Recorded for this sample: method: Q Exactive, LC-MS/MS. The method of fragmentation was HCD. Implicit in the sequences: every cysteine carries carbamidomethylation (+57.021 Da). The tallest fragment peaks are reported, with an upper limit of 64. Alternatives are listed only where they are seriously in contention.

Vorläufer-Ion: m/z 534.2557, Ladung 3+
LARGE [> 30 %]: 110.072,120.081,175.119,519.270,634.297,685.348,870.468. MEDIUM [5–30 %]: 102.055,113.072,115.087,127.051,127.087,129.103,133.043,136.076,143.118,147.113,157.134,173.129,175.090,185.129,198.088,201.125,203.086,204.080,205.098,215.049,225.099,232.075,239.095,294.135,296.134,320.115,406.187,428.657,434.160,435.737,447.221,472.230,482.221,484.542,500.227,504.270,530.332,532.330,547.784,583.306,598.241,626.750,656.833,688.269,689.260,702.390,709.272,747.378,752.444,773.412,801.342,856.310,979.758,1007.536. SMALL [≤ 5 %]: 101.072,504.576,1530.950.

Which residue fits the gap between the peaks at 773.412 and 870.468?
The distance between the peaks is 97.056, which fits the residue mass of proline (P), 97.053.

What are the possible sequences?
- ACGFASHPNEELLR	99%

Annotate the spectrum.
102.06 Imm-E; 110.07 Imm-H; 120.08 Imm-F; 133.04 Imm-C(cam); 175.12 y1; 204.08 a2; 205.10 GF internal; 225.10 SH internal; 232.08 b2; 296.13 ASH internal; 435.74 y7^2; 504.27 y8^2; 530.33 y4; 547.78 y9^2; 583.31 y10^2; 656.83 y11^2; 685.35 y12^2; 773.41 y6; 870.47 y7; 1007.54 y8

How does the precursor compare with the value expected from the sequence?
Error in ppm: -0.7 (calculated m/z 534.2561).

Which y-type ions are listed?
y1, y4, y6, y7, y8, y9, y10, y11 and y12.

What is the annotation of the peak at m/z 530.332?
At m/z 530.332: y4, corresponding to the last 4 residues (ELLR), charge 1+.

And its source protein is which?
Microsomal triglyceride transfer protein large subunit (MTTP, P55157), residues 396 to 409.